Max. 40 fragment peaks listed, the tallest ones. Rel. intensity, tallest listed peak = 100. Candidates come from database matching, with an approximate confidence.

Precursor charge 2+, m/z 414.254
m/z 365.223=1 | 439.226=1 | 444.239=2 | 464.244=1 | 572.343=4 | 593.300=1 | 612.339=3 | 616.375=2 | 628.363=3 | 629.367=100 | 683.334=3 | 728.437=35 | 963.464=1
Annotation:
629.367: y(6)
728.437: y(7)
572.343: y(5)
612.339: y(6)-NH3
Sequence: VVGGNLLR (90%)
Modified residues: none
Theoretical neutral mass: 826.5025 Da
Explained intensity: 90%
Bonds covered: 3 of 7
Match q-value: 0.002
From protein: Dipeptidase (PDIGIT_LOCUS15191, A0A9W4XV87)
Position in protein: 445-452
Taxon: Periconia digitata

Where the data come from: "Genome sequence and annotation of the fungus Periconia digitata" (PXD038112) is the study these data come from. The sample analysed here came from Periconia digitata. Recorded for this sample: strain: Y3 (CNCM I-4278); material: mycelium. Proteins were digested with trypsin. What were the spectra measured on? timsTOF Pro.